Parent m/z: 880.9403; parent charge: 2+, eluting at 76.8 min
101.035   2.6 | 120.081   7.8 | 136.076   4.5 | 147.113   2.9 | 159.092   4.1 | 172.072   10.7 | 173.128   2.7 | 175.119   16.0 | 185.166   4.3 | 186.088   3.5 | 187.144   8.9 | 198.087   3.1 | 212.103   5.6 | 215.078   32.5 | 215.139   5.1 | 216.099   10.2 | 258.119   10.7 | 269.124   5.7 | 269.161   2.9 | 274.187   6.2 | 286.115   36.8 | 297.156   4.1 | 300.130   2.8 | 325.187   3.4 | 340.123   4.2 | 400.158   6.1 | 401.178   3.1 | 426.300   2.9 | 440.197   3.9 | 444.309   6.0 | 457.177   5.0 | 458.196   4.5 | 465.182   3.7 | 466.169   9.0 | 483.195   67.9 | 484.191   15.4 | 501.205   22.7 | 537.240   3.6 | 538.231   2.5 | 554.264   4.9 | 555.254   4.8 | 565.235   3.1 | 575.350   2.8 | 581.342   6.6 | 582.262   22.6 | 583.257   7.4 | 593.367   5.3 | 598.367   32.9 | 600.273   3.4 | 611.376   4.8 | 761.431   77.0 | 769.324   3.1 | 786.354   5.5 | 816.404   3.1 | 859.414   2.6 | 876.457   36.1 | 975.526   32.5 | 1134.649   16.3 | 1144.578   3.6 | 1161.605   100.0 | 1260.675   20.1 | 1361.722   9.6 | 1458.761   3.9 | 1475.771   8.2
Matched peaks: 175.119 is y1 +R, 274.187 is y2 +V, 598.367 is y5 +PNI, 761.431 is y6 +Y, 876.457 is y7 +D, 975.526 is y8 +V, 1161.605 is y9 +W, 1260.675 is y10 +V, 1361.722 is y11 +T, 1475.771 is y12 +N, 101.035 is b1 +(carb)-G, 215.078 is b2 +N, 286.115 is b3 +A, 400.158 is b4 +N, 501.205 is b5 +T, 600.273 is b6 +V, 786.354 is b7 +W, 581.342 is y5-NH3, 1144.578 is y9-NH3, 483.195 is b5-H2O, 582.262 is b6-H2O, 769.324 is b7-NH3, 258.119 is a3, 186.088 is int(NA), 198.087 is int(NT-H2O), 212.103 is int(PN), 216.099 is int(NT), 300.130 is int(NAN), 325.187 is int(PNI), 401.178 is int(NANT), 136.076 is imm. Y, 159.092 is imm. W
Leading candidate: (carb)-GNANTVWVDYPNIVR
Probability correct: 99%
Formula: C78H117N23O24; Explained intensity: 78%; Protein: Pyruvate kinase PKLR (PKLR, P30613); Protein positions: 195-209

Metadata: Material from Homo sapiens was analysed. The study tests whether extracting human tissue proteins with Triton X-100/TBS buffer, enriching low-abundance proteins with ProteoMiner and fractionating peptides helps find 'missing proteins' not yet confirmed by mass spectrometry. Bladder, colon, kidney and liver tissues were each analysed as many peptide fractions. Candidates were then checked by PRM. Proteolytic enzyme: trypsin. Fragmented using HCD.